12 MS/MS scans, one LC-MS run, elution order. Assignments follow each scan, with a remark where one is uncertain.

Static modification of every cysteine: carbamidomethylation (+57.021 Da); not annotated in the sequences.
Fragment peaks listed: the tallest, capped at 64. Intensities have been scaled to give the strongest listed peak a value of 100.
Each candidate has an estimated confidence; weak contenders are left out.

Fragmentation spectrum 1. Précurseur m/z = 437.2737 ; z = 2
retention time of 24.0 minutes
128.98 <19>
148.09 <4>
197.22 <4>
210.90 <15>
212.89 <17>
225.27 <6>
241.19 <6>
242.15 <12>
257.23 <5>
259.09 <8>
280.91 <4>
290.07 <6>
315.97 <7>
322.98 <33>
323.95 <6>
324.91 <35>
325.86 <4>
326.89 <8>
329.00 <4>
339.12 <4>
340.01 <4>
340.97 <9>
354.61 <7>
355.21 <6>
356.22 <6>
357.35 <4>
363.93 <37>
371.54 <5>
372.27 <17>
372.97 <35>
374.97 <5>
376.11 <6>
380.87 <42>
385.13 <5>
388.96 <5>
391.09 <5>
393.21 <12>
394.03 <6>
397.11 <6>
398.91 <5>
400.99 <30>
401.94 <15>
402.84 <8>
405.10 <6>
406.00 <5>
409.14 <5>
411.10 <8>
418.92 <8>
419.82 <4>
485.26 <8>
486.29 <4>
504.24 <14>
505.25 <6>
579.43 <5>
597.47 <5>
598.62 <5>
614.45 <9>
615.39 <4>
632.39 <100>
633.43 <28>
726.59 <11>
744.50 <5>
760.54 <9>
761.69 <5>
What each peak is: 148.09: y1 +E, 376.11: y3 +VE, 504.24: y4 +K, 632.39: y5 +K, 760.54: y6 +K, 380.87: y6++, 242.15: b2 +LK, 597.47: b5 +KKV, 726.59: b6 +E, 363.93: b6++, 259.09: y2-H2O, 614.45: y5-H2O, 225.27: b2-NH3, 579.43: b5-H2O, 505.25: y4 13C, 633.43: y5 13C, 761.69: y6 13C
Potential peptides:
1. LKKKVEE (0.90)
Precursor error: -0.3 ppm | Matched intensity: 42% | Backbone bonds with an ion: 6 of 6 | Observed mass: 872.533 Da | Order not fixed by the main ion series: none

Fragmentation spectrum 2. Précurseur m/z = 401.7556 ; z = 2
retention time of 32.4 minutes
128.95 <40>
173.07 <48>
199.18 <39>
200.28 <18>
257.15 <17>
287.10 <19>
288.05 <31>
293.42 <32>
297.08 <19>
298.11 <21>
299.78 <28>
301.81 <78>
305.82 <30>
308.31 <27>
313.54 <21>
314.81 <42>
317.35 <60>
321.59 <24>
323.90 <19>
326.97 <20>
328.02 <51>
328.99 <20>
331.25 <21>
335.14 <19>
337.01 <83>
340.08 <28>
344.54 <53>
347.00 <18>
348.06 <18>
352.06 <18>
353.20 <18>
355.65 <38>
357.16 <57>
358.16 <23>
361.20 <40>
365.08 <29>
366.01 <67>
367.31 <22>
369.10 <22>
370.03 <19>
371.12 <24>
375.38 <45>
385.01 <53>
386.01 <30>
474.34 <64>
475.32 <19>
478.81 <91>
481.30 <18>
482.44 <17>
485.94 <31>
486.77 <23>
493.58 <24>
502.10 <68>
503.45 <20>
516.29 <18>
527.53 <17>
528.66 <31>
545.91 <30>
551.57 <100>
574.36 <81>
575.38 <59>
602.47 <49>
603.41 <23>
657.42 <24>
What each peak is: no ion series assigned
Potential peptides: unidentified
Observed mass: 801.497 Da

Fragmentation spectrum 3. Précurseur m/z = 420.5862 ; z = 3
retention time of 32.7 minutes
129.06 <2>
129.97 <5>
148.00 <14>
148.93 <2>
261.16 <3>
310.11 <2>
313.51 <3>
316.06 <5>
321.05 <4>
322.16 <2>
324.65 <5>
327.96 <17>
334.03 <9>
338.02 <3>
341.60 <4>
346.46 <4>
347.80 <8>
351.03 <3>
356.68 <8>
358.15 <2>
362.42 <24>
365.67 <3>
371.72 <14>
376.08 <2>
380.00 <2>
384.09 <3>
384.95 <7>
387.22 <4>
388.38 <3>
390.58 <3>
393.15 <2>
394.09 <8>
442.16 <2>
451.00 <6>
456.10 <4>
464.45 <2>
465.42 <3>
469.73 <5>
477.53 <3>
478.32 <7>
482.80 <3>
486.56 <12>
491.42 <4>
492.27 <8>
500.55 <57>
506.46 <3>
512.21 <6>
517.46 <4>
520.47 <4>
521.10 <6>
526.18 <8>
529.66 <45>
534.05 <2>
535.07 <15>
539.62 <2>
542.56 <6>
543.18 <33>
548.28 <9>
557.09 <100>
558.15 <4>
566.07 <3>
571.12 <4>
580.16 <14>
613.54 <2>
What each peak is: no ion series assigned
Potential peptides: unidentified
Observed mass: 1258.737 Da

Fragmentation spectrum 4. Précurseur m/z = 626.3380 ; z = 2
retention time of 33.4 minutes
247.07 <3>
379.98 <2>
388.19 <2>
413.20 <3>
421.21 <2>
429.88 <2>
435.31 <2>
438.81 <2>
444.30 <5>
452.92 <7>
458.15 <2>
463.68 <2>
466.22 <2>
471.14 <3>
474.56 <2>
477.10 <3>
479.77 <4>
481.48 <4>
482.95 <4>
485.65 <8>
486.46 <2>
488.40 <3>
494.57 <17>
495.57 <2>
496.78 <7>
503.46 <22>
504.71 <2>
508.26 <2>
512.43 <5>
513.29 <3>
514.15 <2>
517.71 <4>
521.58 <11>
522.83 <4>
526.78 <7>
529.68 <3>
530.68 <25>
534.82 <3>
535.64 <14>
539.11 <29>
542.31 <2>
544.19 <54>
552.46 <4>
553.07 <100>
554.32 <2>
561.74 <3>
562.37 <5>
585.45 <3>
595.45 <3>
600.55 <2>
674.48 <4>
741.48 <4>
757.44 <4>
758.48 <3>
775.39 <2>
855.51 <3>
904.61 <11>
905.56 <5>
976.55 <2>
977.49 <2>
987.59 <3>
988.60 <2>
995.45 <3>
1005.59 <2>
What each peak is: 247.07: y2 +VE, 477.10: y4 +ET, 995.45: y8, 413.20: b3 +KKR, 674.48: b5 +NF, 904.61: b7 +TE, 1005.59: b8 +T, 503.46: b8++, 553.07: b9++ +V, 757.44: b6-H2O, 987.59: b8-H2O, 905.56: b7 13C
Potential peptides:
1. KKRNFTETVE (0.99)
Precursor error: -0.4 ppm | Matched intensity: 35% | Backbone bonds with an ion: 7 of 9 | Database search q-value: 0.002 | Observed mass: 1250.661 Da | Order not fixed by the main ion series: N4-F5

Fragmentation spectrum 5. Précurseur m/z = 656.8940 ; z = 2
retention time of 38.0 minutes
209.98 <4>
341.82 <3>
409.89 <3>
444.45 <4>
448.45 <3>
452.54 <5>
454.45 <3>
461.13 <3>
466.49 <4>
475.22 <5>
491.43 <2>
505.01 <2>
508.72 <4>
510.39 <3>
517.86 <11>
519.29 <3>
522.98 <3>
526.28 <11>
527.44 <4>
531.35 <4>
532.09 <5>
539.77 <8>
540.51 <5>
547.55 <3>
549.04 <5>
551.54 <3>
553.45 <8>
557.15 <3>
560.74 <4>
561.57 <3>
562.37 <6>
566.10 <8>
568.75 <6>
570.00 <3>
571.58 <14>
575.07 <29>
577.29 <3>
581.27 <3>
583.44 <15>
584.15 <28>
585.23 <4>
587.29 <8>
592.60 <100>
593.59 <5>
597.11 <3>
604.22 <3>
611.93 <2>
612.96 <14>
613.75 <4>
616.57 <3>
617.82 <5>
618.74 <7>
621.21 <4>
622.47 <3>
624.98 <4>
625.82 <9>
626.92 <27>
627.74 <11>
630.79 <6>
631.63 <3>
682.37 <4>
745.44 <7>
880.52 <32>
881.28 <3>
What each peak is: 461.13: y4, 745.44: y6 +RQ, 539.77: b9++, 583.44: b10++ +S
Potential peptides:
1. LAARRRQLISE (0.35)
Observed mass: 1311.773 Da

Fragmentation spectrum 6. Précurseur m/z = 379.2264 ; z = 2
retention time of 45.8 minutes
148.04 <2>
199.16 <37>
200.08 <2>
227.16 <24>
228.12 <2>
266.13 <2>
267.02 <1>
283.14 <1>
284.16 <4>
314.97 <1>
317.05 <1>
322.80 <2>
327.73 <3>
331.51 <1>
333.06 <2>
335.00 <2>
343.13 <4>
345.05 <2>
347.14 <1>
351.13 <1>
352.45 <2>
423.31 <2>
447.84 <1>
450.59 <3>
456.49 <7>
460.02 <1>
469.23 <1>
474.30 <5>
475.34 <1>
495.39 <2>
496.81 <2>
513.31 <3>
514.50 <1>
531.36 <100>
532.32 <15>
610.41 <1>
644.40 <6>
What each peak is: 474.30: y4, 531.36: y5 +G, 644.40: y6 +L, 322.80: y6++, 227.16: b2 +LL, 284.16: b3 +G, 513.31: y5-H2O, 199.16: a2, 475.34: y4 13C, 514.50: y5-H2O 13C, 532.32: y5 13C
Potential peptides:
1. LLGPKTE (0.80)
Observed mass: 756.438 Da

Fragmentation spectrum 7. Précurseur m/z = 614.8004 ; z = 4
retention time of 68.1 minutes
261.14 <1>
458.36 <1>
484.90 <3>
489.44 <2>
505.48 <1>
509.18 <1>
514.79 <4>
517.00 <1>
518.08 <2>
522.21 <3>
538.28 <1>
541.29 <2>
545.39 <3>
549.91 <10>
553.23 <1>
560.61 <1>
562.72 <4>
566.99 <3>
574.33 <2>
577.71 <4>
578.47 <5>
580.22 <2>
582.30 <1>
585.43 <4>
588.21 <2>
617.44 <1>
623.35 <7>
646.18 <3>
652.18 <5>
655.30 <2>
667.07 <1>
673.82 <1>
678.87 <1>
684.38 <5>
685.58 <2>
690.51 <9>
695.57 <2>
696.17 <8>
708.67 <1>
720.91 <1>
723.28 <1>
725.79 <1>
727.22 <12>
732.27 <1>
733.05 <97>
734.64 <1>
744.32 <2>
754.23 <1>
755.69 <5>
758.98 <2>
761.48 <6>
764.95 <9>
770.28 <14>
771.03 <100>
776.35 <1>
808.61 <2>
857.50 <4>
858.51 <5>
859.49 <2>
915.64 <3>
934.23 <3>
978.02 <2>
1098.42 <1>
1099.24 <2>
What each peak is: 915.64: y8, 934.23: b15++, 733.05: b18+++ +SNQ
Potential peptides:
1. YKKMYASYKQSYPDLSNQLE (0.95)
Precursor error: -0.2 ppm | Matched intensity: 26% | Backbone bonds with an ion: 3 of 19 | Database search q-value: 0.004 | From protein: Probable transketolase (SPBC2G5.05, Q9URM2) | Observed mass: 2455.172 Da | Order not fixed by the main ion series: Y1-Y12, P13-L15, S16-Q18, L19-E20

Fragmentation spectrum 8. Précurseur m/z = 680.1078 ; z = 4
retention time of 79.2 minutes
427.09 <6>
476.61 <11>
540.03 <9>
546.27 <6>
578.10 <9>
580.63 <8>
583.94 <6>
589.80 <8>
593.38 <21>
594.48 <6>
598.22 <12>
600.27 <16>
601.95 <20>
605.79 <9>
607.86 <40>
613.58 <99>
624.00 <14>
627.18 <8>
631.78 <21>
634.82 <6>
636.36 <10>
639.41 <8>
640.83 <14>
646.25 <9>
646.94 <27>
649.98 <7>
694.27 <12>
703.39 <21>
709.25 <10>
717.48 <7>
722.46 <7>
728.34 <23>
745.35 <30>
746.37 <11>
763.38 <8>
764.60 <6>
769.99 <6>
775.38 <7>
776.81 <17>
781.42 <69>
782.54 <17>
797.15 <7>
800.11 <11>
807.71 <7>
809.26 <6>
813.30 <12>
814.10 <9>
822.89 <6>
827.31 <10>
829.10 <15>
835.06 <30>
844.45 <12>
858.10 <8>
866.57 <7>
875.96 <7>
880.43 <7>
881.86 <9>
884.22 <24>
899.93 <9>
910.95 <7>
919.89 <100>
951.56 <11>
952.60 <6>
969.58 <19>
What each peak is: no ion series assigned
Potential peptides: no reliable match
Observed mass: 2716.402 Da

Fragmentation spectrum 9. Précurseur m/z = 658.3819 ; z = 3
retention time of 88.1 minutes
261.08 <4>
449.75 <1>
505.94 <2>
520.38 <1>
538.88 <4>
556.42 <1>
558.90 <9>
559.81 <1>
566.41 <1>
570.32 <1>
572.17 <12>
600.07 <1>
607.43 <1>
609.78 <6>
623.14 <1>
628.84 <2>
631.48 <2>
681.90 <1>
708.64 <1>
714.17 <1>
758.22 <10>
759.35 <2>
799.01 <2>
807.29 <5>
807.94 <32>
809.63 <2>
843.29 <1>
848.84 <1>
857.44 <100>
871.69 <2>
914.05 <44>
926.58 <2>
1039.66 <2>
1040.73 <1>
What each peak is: 261.08: y2 +IE, 758.22: b14++, 807.94: b15++ +V, 857.44: b16++ +V
Potential peptides:
1. VKLNVTKPVGYDTVVVIE (0.90)
Precursor error: -0.3 ppm | Matched intensity: 56% | Backbone bonds with an ion: 3 of 17 | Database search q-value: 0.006 | From protein: Eukaryotic translation initiation factor 3 subunit B (SPAC25G10.08, Q10425) | Observed mass: 1972.124 Da | Order not fixed by the main ion series: V1-V14, I17-E18

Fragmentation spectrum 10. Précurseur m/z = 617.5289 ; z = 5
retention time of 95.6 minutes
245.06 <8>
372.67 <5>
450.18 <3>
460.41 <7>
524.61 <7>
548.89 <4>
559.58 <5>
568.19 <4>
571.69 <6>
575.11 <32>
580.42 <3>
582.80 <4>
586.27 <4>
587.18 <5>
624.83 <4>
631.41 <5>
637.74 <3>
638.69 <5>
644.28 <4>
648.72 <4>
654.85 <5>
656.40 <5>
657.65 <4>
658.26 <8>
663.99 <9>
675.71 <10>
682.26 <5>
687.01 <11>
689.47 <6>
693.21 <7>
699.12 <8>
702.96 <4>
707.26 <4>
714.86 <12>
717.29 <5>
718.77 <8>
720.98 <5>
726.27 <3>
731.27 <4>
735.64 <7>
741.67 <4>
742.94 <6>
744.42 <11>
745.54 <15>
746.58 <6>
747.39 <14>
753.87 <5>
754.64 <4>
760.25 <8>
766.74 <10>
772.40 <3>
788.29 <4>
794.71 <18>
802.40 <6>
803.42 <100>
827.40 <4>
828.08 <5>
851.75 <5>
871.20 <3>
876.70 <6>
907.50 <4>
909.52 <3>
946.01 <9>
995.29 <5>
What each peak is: 460.41: y4, 744.42: y6 +FH, 907.50: y7 +Y, 741.67: y13++, 699.12: y18+++, 946.01: b17++, 663.99: b18+++ +V
Potential peptides:
1. VDNKFAISDKLNRTSSLVSTYFHKALE (0.98)
Precursor error: -0.2 ppm | Matched intensity: 10% | Backbone bonds with an ion: 7 of 26 | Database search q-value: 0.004 | From protein: Protein vip1 (vip1, P87216) | Observed mass: 3082.608 Da | Order not fixed by the main ion series: V1-D9, K10-T14, S15-L17, S19-T20, F22-H23, K24-E27

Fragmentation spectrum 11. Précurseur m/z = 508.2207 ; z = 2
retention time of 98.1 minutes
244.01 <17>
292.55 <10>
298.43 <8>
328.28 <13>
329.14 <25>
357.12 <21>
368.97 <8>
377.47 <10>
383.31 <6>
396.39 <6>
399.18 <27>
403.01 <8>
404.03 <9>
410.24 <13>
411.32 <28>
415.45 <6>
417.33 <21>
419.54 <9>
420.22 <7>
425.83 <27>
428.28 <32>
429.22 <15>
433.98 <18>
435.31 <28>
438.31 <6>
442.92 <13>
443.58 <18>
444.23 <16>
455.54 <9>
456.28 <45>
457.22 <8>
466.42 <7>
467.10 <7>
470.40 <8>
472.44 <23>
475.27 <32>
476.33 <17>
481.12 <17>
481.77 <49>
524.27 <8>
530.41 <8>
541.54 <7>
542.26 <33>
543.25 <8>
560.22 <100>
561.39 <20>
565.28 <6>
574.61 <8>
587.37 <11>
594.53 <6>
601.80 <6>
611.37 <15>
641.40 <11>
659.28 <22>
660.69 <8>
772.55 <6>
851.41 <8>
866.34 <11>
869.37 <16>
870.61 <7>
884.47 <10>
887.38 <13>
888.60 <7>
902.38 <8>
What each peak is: no ion series assigned
Potential peptides: no confident match
Observed mass: 1014.427 Da

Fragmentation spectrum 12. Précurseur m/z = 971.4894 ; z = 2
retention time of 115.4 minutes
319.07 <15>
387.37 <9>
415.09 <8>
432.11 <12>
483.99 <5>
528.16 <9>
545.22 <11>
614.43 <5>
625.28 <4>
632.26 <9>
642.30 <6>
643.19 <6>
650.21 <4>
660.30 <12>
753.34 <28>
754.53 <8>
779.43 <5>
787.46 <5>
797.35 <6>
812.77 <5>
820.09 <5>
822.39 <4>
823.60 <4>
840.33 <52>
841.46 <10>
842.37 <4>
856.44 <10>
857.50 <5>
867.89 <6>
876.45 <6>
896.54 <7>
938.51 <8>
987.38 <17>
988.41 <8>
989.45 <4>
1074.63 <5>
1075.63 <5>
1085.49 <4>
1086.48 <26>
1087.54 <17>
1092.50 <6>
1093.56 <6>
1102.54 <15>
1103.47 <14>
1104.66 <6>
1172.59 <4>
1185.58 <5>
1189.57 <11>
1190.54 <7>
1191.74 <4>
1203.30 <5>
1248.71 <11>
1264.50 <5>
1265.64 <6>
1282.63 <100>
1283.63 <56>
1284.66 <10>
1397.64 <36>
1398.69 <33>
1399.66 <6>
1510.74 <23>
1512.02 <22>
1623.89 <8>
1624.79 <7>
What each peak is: no ion series assigned
Potential peptides: no confident match
Observed mass: 1940.964 Da

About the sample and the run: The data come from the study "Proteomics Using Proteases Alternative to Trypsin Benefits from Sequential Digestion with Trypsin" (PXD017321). organism=Schizosaccharomyces pombe OY26. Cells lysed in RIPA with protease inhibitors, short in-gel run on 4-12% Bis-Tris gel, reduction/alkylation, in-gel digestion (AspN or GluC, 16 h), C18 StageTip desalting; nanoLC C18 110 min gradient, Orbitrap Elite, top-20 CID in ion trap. Sample conditions: strain: oy26; material: whole cell lysate; extract: in-gel digest with GluC. Digest: Glu-C. Instrument: LTQ Orbitrap Elite; fragmentation: CID. Fragment masses are of low resolution, good to about 0.5 m/z.